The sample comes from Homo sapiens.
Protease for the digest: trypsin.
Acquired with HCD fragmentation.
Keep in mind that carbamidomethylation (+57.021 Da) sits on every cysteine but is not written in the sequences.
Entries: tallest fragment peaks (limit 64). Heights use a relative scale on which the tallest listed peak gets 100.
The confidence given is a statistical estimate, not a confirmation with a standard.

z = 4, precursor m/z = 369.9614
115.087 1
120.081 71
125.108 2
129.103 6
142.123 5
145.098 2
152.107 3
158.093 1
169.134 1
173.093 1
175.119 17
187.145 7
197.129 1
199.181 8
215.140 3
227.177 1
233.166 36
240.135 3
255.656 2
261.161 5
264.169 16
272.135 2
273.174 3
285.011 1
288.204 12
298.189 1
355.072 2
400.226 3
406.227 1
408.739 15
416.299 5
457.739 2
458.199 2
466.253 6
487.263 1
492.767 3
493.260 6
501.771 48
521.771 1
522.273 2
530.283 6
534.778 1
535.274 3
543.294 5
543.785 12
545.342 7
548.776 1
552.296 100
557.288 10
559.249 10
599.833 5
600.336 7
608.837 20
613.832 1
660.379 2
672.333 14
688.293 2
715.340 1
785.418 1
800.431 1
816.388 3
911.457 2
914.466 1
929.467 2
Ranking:
  FILTADRDEKIR (99%)
PTMs: none | Formula: C65H109N19O20 | Backbone bonds with an ion: 9 of 11 | Protein match: tRNA (guanine-N(7)-)-methyltransferase non-catalytic subunit WDR4 (WDR4, P57081) | Taxon: Homo sapiens | Precursor neutral mass: 1475.816 Da
Matched peaks: imm. F = 120.081 | int. TA-CO = 145.098 | y1-NH3 = 158.093 | int. TA = 173.093 | y1 = 175.119 | int. LT-CO = 187.145 | int. LT-H2O = 197.129 | int. IL-CO = 199.181 | int. LT = 215.140 | int. IL = 227.177 | a2 = 233.166 | b2 = 261.161 | y4-H2O++ = 264.169 | int. DR = 272.135 | y4++ = 273.174 | y2 = 288.204 | b7-H2O++ = 400.226 | y10+++ = 406.227 | y6++ = 408.739 | y3 = 416.299 | b8-H2O++ = 457.739 | int. ADRD = 458.199 | y7++ = 466.253 | y8-H2O++ = 492.767 | y8-NH3++ = 493.260 | y8++ = 501.771 | y9-H2O++ = 543.294 | y9-NH3++ = 543.785 | y4 = 545.342 | y9++ = 552.296 | y10-H2O++ = 599.833 | y10-H2O++ iso1 = 600.336 | y10++ = 608.837 | b7-NH3 = 800.431